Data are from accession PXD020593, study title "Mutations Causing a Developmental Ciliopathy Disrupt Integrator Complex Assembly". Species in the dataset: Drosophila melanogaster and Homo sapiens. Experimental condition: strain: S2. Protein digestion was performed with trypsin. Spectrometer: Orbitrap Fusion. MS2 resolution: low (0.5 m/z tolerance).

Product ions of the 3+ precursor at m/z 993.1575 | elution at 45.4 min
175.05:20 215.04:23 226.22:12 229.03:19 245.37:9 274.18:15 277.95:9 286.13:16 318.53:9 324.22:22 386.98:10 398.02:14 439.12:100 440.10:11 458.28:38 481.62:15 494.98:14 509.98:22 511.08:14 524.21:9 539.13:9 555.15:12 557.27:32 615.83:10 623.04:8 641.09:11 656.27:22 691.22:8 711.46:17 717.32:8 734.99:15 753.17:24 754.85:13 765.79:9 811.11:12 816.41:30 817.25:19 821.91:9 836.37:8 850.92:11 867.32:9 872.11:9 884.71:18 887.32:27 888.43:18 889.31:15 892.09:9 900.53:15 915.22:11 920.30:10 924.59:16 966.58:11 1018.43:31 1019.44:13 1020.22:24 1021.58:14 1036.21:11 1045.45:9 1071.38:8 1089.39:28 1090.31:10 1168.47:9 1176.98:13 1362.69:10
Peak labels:
mz,ion
175.05,y1
274.18,y2
324.22,b3
386.98,y3
439.12,b4
440.10,b4 iso1
458.28,y4
509.98,b5 or y9^2+
557.27,y5
656.27,y6
816.41,y7
817.25,y7 iso1
887.32,y8
888.43,y8 iso1
915.22,y16^2+
1018.43,y9
1019.44,y9 iso1
1020.22,b10
1036.21,y18^2+
1071.38,y10-H2O
1089.39,y10
1090.31,y10 iso1
Proposed sequence: (pyro)-QIVDAPEGNIELFGMQYAMAC(cam)VVAIVR 0.99
Modifications: cyclisation to pyroglutamate on the N-terminus and carbamidomethylation on C21; Elemental formula: C132H209N33O39S3; Calculated mass: 2976.4548 Da; Share of listed intensity explained: 50%; Backbone bonds with an ion: 15 of 26; Residues the ladder does not order: Q1-V3, A5-N9, L12-Y17